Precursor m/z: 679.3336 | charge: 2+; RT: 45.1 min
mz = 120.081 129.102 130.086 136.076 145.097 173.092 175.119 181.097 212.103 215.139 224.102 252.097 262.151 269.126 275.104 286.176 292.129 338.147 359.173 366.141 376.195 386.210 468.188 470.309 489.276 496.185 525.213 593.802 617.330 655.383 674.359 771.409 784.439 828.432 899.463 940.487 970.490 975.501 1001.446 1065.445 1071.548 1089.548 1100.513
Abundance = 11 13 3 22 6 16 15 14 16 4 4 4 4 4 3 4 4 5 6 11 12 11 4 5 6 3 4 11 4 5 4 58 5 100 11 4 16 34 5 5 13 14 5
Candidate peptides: {"NGPNFGPGQINSR": "99%"}
PTMs: none; Monoisotopic mass: 1356.6535 Da; Share of listed intensity explained: 63%; Bonds covered: 10 of 12; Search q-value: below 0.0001; Order not fixed by the main ion series: N1-G2, G8-Q9
Annotated peaks: 120.081 = imm. F, 175.119 = y1, 212.103 = PN internal, 252.097 = b3-NH3, 262.151 = y2, 269.126 = b3, 359.173 = PNF internal, 366.141 = b4-NH3, 376.195 = y3, 386.210 = y7 2+, 489.276 = y4, 593.802 = y11 2+, 674.359 = y6, 771.409 = y7, 828.432 = y8, 975.501 = y9, 1089.548 = y10
Probably co-isolated: TALTADENAPVVR/2 at m/z 678.86, with 173.092 = b2, 286.176 = b3, 470.309 = y4, 899.463 = y8, 970.490 = y9, 1071.548 = y10

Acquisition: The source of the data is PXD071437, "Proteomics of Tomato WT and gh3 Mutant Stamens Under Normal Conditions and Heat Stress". Sample origin: Solanum lycopersicum. Sample conditions: strain: Micro-Tom; material: stamens from 10 mm floral buds. Proteins were digested with trypsin. Note that the instrument was Q Exactive.